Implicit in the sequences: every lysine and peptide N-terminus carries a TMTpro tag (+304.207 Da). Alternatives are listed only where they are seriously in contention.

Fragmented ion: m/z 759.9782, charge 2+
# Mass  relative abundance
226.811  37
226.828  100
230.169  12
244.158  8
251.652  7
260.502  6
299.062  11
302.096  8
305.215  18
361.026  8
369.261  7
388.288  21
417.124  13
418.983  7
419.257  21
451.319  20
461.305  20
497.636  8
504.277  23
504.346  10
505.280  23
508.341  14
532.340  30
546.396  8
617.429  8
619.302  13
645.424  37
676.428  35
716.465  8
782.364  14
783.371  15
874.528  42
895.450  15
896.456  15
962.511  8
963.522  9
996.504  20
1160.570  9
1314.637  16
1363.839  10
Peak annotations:
451.319,y1 +K
508.341,y2 +G
676.428,y4 +PA
874.528,y6 +PT
419.257,b1 +N
532.340,b2 +L
645.424,b3 +L
504.346,a2
617.429,a3
305.215,intact tag
Top hit: NLLPTPAGK
Chance of being right: 98%
Formula: C57[13C]14H121N13[15N]4O18; Monoisotopic mass: 1517.9427 Da; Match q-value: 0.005; Source protein: DUF4423 domain-containing protein (Bd1537, Q6MMT6); Location: 136-144; Taxon: Bdellovibrio bacteriovorus; Order not fixed by the main ion series: P4-T5, P6-A7

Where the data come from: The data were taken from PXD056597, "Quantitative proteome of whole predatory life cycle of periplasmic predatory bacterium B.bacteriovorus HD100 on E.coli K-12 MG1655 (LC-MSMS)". Sample origin: Bdellovibrio bacteriovorus HD100. The digestion used trypsin. The instrument in this experiment was Orbitrap Fusion Lumos.